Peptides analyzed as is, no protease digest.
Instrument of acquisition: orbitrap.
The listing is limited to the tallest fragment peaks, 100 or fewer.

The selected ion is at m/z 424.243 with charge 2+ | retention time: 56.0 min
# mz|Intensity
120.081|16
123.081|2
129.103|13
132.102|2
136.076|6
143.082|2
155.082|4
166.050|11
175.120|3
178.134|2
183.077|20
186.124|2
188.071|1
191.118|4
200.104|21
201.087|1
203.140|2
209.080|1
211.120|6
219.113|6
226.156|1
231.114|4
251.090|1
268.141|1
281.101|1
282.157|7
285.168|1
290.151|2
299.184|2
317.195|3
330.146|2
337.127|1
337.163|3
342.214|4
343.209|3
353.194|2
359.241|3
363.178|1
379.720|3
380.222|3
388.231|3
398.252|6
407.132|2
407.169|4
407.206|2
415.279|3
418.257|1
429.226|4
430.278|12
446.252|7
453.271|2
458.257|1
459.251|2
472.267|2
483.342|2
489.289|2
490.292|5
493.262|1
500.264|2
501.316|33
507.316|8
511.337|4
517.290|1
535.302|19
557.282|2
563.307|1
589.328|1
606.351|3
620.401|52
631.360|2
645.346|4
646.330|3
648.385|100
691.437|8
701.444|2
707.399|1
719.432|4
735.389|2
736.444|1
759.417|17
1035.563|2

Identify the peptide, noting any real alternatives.
AQFAARAI (confident, 99%)

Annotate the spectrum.
- imm. F, 120.08
- y1, 132.10
- internal AA, 143.08
- b2-NH3, 183.08
- internal FA-CO, 191.12
- b2, 200.10
- y2, 203.14
- internal FA, 219.11
- internal FAA, 290.15
- internal AAR, 299.18
- b3-NH3, 330.15
- y3-NH3, 342.21
- y3, 359.24
- y4, 430.28
- internal FAAR, 446.25
- y5, 501.32
- y6-NH3, 631.36
- b6, 645.35
- y6, 648.39
- y7-NH3, 759.42

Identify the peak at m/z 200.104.
m/z 200.104 = b2; the first 2 residues (AQ), charge 1+.

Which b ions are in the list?
b2 and b6.

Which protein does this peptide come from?
Eukaryotic translation initiation factor 4 gamma 2 (EIF4G2, P78344), residues 644 to 651.